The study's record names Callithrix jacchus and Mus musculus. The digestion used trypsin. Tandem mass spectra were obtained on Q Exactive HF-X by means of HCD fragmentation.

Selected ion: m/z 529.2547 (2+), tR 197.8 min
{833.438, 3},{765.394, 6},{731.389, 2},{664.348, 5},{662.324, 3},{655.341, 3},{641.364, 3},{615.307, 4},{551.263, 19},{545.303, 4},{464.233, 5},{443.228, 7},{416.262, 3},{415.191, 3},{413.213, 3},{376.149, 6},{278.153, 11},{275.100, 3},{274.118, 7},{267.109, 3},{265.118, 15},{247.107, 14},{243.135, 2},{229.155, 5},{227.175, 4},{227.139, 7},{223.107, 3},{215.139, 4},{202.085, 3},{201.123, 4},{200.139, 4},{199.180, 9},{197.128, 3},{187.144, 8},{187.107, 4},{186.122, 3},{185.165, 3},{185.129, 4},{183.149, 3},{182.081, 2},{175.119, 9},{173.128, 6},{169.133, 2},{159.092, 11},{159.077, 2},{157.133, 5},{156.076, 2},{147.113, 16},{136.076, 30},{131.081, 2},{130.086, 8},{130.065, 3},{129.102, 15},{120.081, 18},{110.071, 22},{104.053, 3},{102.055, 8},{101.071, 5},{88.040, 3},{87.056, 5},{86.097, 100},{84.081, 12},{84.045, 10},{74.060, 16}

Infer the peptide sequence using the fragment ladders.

Precursor record: m/z 529.2547 | charge 2+ | neutral mass 1056.495 Da.

y series | from C-terminus | start H2O + H+ (19.018):
y1 147.113: +128.095 = K
y2 278.153: +131.040 = M
y3 464.233: +186.080 = W
y4 551.263: +87.030 = S
y5 664.348: +113.085 = L/I
y6 765.394: +101.046 = T
From the final y ion to the whole peptide (MH+): 292.11 = possibly E + Y (order not shown)

From these steps alone: (292.11 Da)TLSWMK. Leu and Ile weigh the same, so both are written L.

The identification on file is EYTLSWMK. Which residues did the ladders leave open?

292.11 Da is EY, whose residues add up to 292.106.
Its calculated mass is 1056.495 Da, and the precursor gives 1056.495.

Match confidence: very high, 99%
Explained peaks: immonium T 74.060 | immonium E-H2O 84.045 | immonium K-NH3 84.081 | immonium L/I 86.097 | a1 102.055 | immonium M 104.053 | y1-H2O 129.102 | y1-NH3 130.086 | immonium Y 136.076 | y1 147.113 | immonium W 159.092 | LS-CO internal 173.128 | TL-CO internal 187.144 | TL-H2O internal 197.128 | LS internal 201.123 | TL internal 215.139 | a2 265.118 | SW internal 274.118 | b2-H2O 275.100 | y2 278.153 | b3-H2O 376.149 | y3 464.233 | y4 551.263 | y5 664.348 | y6 765.394